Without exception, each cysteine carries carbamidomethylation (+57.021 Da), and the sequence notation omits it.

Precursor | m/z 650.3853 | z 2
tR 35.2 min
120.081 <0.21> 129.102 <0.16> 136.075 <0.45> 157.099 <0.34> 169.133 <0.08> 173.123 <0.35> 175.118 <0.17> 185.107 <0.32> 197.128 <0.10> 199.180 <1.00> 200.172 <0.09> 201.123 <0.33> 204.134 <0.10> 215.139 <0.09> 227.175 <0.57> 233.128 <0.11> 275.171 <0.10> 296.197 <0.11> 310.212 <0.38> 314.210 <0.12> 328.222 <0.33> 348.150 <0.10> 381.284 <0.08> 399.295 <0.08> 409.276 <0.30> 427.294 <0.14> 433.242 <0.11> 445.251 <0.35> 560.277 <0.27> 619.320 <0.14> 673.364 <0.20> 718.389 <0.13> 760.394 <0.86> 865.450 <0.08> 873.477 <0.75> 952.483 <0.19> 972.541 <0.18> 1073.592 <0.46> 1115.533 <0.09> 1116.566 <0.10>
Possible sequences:
  LITVLSIDGGGVR [confident, 99%]
Formula: C57H102N16O18
Calculated mass: 1298.7558 Da
Error: +0.2 ppm
Intensity explained: 67%
Observed mass: 1298.756 Da
Explained peaks:
y1	175.118
y5	445.251
y6	560.277
y7	673.364
y8	760.394
y9	873.477
y10	972.541
y11	1073.592
b2	227.175
b3	328.222
b4	427.294
b3-H2O	310.212
b4-H2O	409.276
a2	199.180
a4	399.295
IT-H2O internal	197.128
TV internal	201.123
IT internal	215.139
ITV-H2O internal	296.197
ITV internal	314.210
Further peaks fit a co-eluting peptide: SPYSFVWSAAGK, 2+, precursor 650.32. Ions: y2 204.134, y3 275.171, y5 433.242, y6 619.320, y7 718.389, y8 865.450, y9 952.483

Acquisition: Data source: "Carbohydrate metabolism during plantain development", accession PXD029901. Sample organism: Musa AAB Group. Conditions of this sample: material: fruit pulp; extract: phenol extraction, ammonium acetate precipitation, tryptic digest. Enzyme used for proteolysis: trypsin. The peptides were measured on Q Exactive.